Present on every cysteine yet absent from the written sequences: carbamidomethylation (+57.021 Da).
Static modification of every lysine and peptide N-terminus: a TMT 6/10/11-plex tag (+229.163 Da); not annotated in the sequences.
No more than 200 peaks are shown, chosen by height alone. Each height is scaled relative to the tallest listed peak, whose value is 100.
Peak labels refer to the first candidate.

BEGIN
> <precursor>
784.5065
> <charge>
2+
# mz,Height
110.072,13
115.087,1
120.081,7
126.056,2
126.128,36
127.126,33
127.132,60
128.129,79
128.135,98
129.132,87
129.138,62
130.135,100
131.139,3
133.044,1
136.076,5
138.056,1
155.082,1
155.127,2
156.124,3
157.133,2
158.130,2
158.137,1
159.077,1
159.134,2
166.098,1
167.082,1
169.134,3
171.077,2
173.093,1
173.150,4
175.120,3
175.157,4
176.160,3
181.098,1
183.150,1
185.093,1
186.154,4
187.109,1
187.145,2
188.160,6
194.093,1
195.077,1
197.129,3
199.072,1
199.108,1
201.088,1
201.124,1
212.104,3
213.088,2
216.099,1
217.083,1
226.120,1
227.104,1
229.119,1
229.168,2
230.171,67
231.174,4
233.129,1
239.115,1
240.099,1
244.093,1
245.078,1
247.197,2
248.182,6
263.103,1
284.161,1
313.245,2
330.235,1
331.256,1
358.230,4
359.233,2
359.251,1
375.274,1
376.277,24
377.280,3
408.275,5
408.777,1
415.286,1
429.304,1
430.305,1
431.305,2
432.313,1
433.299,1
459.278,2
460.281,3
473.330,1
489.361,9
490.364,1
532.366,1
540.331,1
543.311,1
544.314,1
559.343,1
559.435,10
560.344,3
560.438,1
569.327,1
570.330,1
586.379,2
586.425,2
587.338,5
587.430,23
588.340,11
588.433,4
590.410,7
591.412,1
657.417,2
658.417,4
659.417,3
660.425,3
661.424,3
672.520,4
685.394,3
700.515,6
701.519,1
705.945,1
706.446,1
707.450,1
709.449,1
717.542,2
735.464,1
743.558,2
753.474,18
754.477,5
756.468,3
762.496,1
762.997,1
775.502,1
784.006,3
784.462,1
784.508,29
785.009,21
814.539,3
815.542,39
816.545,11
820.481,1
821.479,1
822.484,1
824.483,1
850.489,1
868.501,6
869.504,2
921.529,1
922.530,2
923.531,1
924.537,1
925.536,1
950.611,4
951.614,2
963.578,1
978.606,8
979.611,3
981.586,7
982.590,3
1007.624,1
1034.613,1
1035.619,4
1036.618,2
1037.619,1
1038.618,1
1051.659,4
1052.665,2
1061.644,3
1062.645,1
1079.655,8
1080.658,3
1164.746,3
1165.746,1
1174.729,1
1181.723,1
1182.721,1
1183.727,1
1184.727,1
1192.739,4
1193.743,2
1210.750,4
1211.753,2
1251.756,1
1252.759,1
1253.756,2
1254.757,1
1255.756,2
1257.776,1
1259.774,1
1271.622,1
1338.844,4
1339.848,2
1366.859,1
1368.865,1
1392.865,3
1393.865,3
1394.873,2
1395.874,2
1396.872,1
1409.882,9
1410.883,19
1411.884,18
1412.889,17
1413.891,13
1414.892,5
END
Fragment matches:
376.277 y1+
489.361 y2+
590.410 y3+
753.474 y4+
868.501 y5+
981.586 y6+
587.430 b1+
700.515 b2+
815.542 b3+
978.606 b4+
1079.655 b5+
540.331 b5++
1192.739 b6+
359.251 y1-NH3+
735.464 y4-H2O+
850.489 y5-H2O+
963.578 y6-H2O+
1061.644 b5-H2O+
1174.729 b6-H2O+
559.435 a1+
672.520 a2+
950.611 a4+
1051.659 a5+
1164.746 a6+
775.502 precursor-H2O++
784.508 precursor++
136.076 immonium Y
230.171 tag ion
126.128 reporter
127.126 reporter
127.132 reporter
128.129 reporter
128.135 reporter
129.132 reporter
129.138 reporter
130.135 reporter
131.139 reporter
231.174 tag ion iso1
377.280 y1+ iso1
490.364 y2+ iso1
560.438 a1+ iso1
588.433 b1+ iso1
591.412 y3+ iso1
701.519 b2+ iso1
754.477 y4+ iso1
785.009 precursor++ iso1
816.545 b3+ iso1
869.504 y5+ iso1
951.614 a4+ iso1
979.611 b4+ iso1
982.590 y6+ iso1
1052.665 a5+ iso1
1062.645 b5-H2O+ iso1
1080.658 b5+ iso1
1165.746 a6+ iso1
1193.743 b6+ iso1
Peptide: KLN[Deamidated]YTLK
Match probability: 0.99
Also possible: none found
Modifications: deamidation on N3
Molecular formula: C65[13C]12H129N12[15N]3O18
Calculated mass: 1566.9954 Da
Error: +2.0 ppm
Matched intensity: 72%
Backbone bonds with an ion: 6 of 6
Protein match: Aminopeptidase N (Anpep, P97449)
Location: 126-132
Measured neutral mass: 1566.998 Da

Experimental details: This sample is of Mus musculus origin. The sample: strain: C57BL/6J; material: pancreatic islets.